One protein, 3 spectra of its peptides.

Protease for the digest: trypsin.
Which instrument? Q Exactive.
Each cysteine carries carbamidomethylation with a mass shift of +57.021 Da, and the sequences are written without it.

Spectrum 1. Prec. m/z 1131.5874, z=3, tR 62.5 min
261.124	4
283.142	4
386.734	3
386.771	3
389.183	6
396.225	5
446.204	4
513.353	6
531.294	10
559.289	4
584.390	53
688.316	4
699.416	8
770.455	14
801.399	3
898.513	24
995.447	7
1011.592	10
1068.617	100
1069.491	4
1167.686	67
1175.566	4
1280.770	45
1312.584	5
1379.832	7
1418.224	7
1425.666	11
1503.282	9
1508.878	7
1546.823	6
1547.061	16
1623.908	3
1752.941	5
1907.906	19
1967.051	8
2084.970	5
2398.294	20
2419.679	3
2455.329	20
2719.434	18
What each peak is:
513.353: y4
584.390: y5
699.416: y6
770.455: y7
898.513: y8
1011.592: y9
1068.617: y10
1167.686: y11
1280.770: y12
1379.832: y13
1508.878: y14
1623.908: y15
1752.941: y16
2398.294: y22
2455.329: y23
2719.434: y25
261.124: b2
389.183: b3
446.204: b4
559.289: b5
995.447: b9
1312.584: b12
1425.666: b13
531.294: a5
283.142: PQG internal
396.225: PQGI internal
First choice: YPQGIDTYGPGYISKEDEVIVGLQADAPLKR
Confidence in the match: 99%
Could also be: nothing close

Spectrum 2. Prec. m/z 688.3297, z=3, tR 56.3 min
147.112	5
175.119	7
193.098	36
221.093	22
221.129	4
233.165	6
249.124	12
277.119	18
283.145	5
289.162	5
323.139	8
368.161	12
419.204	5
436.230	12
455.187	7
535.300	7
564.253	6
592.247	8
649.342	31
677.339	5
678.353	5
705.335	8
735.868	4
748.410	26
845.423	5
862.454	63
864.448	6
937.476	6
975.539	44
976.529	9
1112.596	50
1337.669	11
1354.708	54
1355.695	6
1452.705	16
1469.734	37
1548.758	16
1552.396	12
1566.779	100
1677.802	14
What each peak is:
175.119: y1
289.162: y2
436.230: y3
535.300: y4
649.342: y5
748.410: y6
862.454: y7
975.539: y8
1112.596: y9
1354.708: y12
1469.734: y13
1566.779: y14
221.093: b2
368.161: b3
419.204: y3-NH3
845.423: y7-NH3
1337.669: y12-NH3
1452.705: y13-NH3
1548.758: y14-H2O
1677.802: y15-H2O
193.098: a2
249.124: FE-CO internal
277.119: FE internal
455.187: PDGGQ internal
592.247: PDGGQH internal
First choice: GYFEPDGGQHLNVNVFNR
Confidence in the match: 99%
Could also be: nothing close

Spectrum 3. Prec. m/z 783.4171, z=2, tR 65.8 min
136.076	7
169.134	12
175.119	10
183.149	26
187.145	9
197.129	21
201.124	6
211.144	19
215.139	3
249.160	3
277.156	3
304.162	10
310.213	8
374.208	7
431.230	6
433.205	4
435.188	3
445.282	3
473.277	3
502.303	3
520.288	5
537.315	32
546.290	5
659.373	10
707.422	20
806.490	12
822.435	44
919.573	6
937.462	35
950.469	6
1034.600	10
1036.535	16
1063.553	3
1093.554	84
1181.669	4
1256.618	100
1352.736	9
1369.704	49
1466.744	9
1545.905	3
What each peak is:
175.119: y1
304.162: y2
433.205: y3
546.290: y4
659.373: y5
822.435: y6
937.462: y7
1036.535: y8
1093.554: y9
1256.618: y10
1369.704: y11
1466.744: y12
197.129: b2
310.213: b3
473.277: b4
169.134: a2
445.282: a4
183.149: PL-CO internal
211.144: PL internal
249.160: LY-CO internal
277.156: LY internal
374.208: PLY internal
431.230: PLYG internal
435.188: YGVD internal
136.076: immonium Y
First choice: VPLYGVDYLIEER
Confidence in the match: 99%
Could also be: nothing close
Another precursor seems to contribute: TLGNFDLVGIPPAPR, 2+, precursor 783.94. Ions: b2 215.139, y5 537.315, y7 707.422, y8 806.490, y9 919.573, y10 1034.600, y11 1181.669, y13 1352.736

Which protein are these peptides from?
Formate acetyltransferase (pflB, A0AAE6IX37, Treponema phagedenis).

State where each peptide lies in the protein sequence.
YPQGIDTYGPGYISKEDEVIVGLQADAPLKR (73-103), VPLYGVDYLIEER (180-192), GYFEPDGGQHLNVNVFNR (682-699).

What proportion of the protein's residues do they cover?
The peptides cover 62 of the 746 residues, i.e. 8%.